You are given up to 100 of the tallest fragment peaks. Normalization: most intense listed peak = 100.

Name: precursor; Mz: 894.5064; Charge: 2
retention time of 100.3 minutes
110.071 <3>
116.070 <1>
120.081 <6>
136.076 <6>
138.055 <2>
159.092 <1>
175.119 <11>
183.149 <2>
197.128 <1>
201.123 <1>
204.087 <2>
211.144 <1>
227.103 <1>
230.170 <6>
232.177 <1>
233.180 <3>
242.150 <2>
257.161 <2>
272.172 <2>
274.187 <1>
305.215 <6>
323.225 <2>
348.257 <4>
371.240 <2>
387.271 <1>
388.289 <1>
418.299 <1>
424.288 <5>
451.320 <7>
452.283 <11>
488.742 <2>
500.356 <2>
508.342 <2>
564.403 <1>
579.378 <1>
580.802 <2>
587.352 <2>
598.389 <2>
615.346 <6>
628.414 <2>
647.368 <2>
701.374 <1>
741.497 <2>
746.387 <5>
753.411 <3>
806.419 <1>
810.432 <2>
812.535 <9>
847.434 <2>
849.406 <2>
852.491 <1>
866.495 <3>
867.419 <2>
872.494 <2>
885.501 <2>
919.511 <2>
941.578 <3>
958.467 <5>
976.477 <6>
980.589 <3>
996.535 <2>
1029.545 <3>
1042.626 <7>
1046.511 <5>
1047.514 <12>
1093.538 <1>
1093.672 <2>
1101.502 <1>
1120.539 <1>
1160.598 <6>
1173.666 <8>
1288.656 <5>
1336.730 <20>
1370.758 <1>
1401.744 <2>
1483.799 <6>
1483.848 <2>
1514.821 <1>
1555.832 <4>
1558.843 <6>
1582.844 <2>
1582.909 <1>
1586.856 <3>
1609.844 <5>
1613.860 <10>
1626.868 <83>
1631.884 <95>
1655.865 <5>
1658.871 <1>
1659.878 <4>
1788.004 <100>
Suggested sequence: (tmtpro)-FYMTEAIQLIVR
Estimated probability: 99%
Mods: a TMTpro tag on the N-terminus
Molecular formula: C77[13C]7H135N17[15N]2O21S
Precursor error: +0.4 ppm
Share of listed intensity explained: 44%
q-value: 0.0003
Measured neutral mass: 1786.998 Da
Peak assignments: 120.081 = imm(F); 136.076 = imm(Y); 175.119 = y(1); 257.161 = y(2)-NH3; 274.187 = y(2); 305.215 = whole tag; 387.271 = y(3); 424.288 = a(1); 452.283 = b(1); 500.356 = y(4); 587.352 = a(2); 615.346 = b(2); 628.414 = y(5); 741.497 = y(6); 746.387 = b(3); 812.535 = y(7); 847.434 = b(4); 885.501 = precursor-H2O(2+); 941.578 = y(8); 958.467 = b(5)-H2O; 976.477 = b(5); 1042.626 = y(9); 1047.514 = b(6); 1160.598 = b(7); 1173.666 = y(10); 1288.656 = b(8); 1336.730 = y(11); 1401.744 = b(9); 1514.821 = b(10); 1788.004 = precursor

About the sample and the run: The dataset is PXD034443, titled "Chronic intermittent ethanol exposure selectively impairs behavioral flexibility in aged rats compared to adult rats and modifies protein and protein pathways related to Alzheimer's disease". The sample material stems from Rattus norvegicus. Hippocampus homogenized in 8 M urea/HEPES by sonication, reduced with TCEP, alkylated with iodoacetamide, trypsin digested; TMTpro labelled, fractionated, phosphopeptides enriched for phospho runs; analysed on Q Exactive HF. Cleaved with trypsin. Note that the instrument was Q Exactive HF.